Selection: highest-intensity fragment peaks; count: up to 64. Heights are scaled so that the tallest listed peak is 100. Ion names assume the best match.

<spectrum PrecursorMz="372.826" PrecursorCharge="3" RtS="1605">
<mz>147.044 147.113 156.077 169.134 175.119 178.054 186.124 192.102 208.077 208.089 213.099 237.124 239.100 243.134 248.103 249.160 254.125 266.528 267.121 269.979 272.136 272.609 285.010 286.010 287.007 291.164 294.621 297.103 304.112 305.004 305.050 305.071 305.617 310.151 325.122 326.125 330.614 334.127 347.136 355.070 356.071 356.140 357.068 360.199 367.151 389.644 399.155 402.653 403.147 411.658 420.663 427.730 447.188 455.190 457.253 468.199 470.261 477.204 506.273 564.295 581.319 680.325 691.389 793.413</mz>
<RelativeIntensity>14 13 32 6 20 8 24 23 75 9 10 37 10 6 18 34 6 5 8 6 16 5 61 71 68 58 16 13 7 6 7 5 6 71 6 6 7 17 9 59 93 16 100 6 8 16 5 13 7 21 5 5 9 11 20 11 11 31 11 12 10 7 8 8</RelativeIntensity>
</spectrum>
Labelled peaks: 175.119 is y(1), 249.160 is a(2), 272.136 is y(2)-17, 297.103 is y(5)-17(2+), 305.617 is y(5)(2+), 347.136 is y(6)-18(2+), 356.140 is y(6)(2+), 360.199 is y(3), 367.151 is prec-17(3+), 411.658 is y(7)-18(2+), 420.663 is y(7)(2+), 457.253 is y(4), 468.199 is y(8)-18(2+), 477.204 is y(8)(2+)
Best hit: YIETDPANR plus a calcium ion in place of two protons (+37.947 Da), site not determined
Reliability: 0.90
Measured neutral mass: 1115.456 Da

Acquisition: Taxon: Mus musculus. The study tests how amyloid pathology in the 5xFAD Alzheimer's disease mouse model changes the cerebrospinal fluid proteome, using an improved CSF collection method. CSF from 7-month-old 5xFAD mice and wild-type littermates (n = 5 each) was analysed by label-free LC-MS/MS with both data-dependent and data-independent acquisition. Sample details: material: cerebrospinal fluid. Protein digestion was performed with trypsin. Instrument = Q Exactive HF; fragmentation = HCD.